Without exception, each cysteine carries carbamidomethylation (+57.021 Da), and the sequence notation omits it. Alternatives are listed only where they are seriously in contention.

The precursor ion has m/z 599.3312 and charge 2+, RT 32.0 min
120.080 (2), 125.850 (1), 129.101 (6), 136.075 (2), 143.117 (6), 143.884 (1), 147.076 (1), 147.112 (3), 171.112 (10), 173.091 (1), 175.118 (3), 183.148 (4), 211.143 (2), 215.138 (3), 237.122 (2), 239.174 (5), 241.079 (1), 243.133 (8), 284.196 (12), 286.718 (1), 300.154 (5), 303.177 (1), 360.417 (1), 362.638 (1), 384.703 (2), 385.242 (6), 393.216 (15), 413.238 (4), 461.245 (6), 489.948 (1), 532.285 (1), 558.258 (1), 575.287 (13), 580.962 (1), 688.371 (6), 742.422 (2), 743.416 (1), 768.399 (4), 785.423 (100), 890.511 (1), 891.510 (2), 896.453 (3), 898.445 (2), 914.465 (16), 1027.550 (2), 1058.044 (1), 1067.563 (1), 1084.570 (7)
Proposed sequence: LGLEPINGTQR
Posterior probability: 0.99
Explained intensity: 85%
Protein match: RagB/SusD domain protein (Fjoh_4094, A5FCG9)
Protein's organism: Flavobacterium johnsoniae
Fragment assignments: {"y1": 175.118, "y2": 303.177, "y4": 461.245, "y5": 575.287, "y6": 688.371, "y7": 785.423, "y7²⁺": 393.216, "y8": 914.465, "y9": 1027.550, "y10": 1084.570, "b2": 171.112, "b3": 284.196, "b4": 413.238, "y5-NH3": 558.258, "y7-NH3": 768.399, "y7-NH3²⁺": 384.703, "y8-H2O": 896.453, "a2": 143.117, "a4": 385.242, "internal-PI-CO": 183.148, "internal-PI": 211.143, "internal-LE-CO": 215.138, "internal-LE": 243.133, "internal-GLE": 300.154}

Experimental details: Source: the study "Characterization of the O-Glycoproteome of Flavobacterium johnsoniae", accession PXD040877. Origin (species): Flavobacterium johnsoniae UW101. Recorded for this sample: strain: UW101; extract: SDS-PAGE gel bands, trypsin digest. Protease for the digest: trypsin. Spectra from Orbitrap Fusion Lumos.